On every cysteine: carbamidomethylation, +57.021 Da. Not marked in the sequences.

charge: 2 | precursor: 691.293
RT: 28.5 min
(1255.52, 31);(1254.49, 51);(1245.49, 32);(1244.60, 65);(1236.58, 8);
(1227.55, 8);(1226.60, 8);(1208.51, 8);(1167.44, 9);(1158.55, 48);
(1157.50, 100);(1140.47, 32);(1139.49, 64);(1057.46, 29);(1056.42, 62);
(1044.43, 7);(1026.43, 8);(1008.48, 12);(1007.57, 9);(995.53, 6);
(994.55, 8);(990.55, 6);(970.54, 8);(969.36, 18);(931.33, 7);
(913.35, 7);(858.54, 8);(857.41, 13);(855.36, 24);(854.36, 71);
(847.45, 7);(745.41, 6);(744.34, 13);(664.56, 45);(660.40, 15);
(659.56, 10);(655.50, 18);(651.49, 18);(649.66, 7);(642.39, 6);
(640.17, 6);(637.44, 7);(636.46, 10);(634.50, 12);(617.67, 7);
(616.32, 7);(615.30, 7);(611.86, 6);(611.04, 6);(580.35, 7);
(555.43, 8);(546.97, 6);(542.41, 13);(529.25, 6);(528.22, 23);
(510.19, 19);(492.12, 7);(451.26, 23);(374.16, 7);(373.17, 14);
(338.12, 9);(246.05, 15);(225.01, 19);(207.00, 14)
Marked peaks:
1157.50: y9
854.36: y6
1244.60: y10
1056.42: y8
1158.55: y9 iso1
1245.49: y10 iso1
1057.46: y8 iso1
855.36: y6 iso1
451.26: y3
528.22: b5
510.19: b5-18
225.01: b2
969.36: y7
207.00: b2-18
338.12: y2
1026.43: b9-18
970.54: y7 iso1
931.33: b8
580.35: y4
1044.43: b9
913.35: b8-18
529.25: b5 iso1
Likeliest peptide: HSTSDCNELYR
Probability: 99%
Elemental formula: C55H84N18O22S
Theoretical neutral mass: 1380.5728 Da
Matched intensity: 52%
Backbone bonds with an ion: 8 of 10
Organism: Mesomycoplasma hyopneumoniae
Measured neutral mass: 1380.571 Da

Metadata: Species listed for the study: Mesomycoplasma hyopneumoniae 232 and Mycoplasma feriruminatoris. Sample details: strain: 232; material: cells; medium: Hayflick medium without glucose with 0.5% sodium pyruvate; time: 48 h growth. Proteins were subjected to digestion with trypsin. Instrument: LTQ Orbitrap Velos (fragmentation by CID). Fragment masses are of low resolution, good to about 0.5 m/z.